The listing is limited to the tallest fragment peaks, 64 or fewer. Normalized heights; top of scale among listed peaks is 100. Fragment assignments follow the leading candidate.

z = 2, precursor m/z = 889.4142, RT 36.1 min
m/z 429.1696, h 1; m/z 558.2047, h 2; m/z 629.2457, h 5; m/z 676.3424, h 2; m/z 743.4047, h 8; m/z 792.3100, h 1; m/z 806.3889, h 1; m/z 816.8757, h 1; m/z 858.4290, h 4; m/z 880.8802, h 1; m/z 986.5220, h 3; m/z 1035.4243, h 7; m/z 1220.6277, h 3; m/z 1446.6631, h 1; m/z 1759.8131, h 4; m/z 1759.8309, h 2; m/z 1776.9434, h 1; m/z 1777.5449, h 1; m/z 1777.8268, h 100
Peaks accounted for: y7 = 986.52, y9 = 1220.63, b4 = 429.17, b5 = 558.20, b6 = 629.25, b7 = 792.31, y11-NH3 = 1446.66, precursor-NH3++ = 880.88
Potential peptides: {"NAENEAYFKSWYQK": "90%"}
Mods: none | Molecular formula: C82H112N20O25 | Calculated mass: 1776.8107 Da | Error: +1.7 ppm | Intensity explained: 11% | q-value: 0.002 | Protein: Phosphatidylinositol 3-kinase C2 domain-containing subunit gamma (PIK3C2G, O75747) | Measured neutral mass: 1776.814 Da

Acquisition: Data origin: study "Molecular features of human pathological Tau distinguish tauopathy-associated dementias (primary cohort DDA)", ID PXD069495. Species: Homo sapiens. The sample: material: cerebral cortex; clinical group: chronic traumatic encephalopathy; extract: sarkosyl-insoluble fraction. Digested with trypsin. MS instrument: timsTOF Pro.